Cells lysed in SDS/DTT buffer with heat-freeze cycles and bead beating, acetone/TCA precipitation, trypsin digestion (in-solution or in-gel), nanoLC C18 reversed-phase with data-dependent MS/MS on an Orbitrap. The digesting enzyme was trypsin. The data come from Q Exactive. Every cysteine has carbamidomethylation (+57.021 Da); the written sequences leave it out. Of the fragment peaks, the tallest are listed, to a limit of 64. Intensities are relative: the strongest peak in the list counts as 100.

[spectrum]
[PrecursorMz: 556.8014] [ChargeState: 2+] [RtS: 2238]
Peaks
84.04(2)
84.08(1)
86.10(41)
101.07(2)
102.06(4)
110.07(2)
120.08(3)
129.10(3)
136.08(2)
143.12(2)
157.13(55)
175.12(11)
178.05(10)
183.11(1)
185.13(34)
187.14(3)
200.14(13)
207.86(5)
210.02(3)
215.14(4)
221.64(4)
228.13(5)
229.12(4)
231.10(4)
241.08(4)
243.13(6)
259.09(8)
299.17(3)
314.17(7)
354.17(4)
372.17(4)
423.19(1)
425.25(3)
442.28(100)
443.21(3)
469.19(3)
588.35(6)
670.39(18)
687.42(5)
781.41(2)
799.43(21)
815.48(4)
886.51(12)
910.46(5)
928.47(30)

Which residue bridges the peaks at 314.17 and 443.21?
The gap is 129.04, which matches glutamate (E), residue mass 129.04.

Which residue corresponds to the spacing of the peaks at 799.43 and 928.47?
With a residue mass of 129.04, glutamate (E) matches the gap of 129.04.

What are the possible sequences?
1. ALEELDPAVR (confidence 99%)

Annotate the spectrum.
E-18 immonium 84.04
L/I immonium 86.10
E immonium 102.06
a2 157.13
y1 175.12
b2 185.13
internal LE-28 215.14
internal LD 229.12
internal EE-28 231.10
internal EE-18 241.08
internal LE 243.13
internal EE 259.09
b3 314.17
internal LEE-18 354.17
internal LEE 372.17
y4-17 425.25
y4 442.28
b4 443.21
y6 670.39
y7-18 781.41
y7 799.43
y8-18 910.46
y8 928.47

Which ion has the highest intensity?
Peak at m/z 442.28, assigned y4: the last 4 residues (PAVR), charge 1+.

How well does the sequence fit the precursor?
The calculated m/z comes out at 556.8009, for an error of +0.8 ppm.

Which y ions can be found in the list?
y1, y4, y6, y7 and y8.